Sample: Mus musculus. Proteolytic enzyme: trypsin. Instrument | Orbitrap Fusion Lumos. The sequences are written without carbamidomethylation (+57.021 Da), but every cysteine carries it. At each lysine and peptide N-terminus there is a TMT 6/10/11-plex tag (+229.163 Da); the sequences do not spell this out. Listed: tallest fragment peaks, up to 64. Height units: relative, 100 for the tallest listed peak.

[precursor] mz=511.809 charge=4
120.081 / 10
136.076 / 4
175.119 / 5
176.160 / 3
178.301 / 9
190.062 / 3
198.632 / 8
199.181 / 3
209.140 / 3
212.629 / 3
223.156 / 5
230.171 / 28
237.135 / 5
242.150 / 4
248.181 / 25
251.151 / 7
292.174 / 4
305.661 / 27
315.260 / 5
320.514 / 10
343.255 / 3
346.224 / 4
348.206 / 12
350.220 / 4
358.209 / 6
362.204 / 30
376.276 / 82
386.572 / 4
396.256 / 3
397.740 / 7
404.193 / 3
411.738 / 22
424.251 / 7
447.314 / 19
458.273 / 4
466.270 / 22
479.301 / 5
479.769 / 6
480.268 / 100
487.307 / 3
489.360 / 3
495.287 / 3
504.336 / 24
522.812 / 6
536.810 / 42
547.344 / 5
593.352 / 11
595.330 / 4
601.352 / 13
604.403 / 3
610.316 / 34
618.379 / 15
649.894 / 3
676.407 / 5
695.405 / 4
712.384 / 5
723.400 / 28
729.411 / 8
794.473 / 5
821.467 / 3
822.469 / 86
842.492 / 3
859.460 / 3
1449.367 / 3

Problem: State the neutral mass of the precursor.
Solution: 2043.207 Da, the result of (m/z minus 1.00728) times 4.

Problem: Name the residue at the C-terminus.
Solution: The residue is lysine (K).

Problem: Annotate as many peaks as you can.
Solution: int. VH-CO (209.140), b2(2+) (212.629), int. HL-CO (223.156), whole tag (230.171), int. VH (237.135), int. LQ (242.150), int. HL (251.151), b4(2+) (305.661), b7(3+) (320.514), int. IVH (350.220), b8(3+) (358.209), b5(2+) (362.204), y1 (376.276), a2 (396.256), b6(2+) (411.738), b2 (424.251), y2 (447.314), b7(2+) (480.268), y3-NH3 (487.307), b3 (495.287), y3 (504.336), b8(2+) (536.810), b9(2+) (593.352), y4-NH3 (601.352), b4 (610.316), y4 (618.379), b10(2+) (649.894), a5 (695.405), b5 (723.400), y5-NH3 (729.411), a6 (794.473), b6 (822.469), y6-NH3 (842.492)

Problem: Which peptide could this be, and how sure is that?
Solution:
  GHADIVHLLLQNGAK - 99%

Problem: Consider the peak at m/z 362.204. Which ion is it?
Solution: m/z 362.204 is labelled b5(2+), which refers to the first 5 residues (GHADI), charge 2+.

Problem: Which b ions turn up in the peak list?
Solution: b2, b3, b4, b5, b6, b7, b8, b9 and b10.

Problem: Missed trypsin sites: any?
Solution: Zero.

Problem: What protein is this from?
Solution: Kinase D-interacting substrate of 220 kDa (Kidins220, E9Q9B7), residues 148 to 162; number of other genes with the same peptide: 1.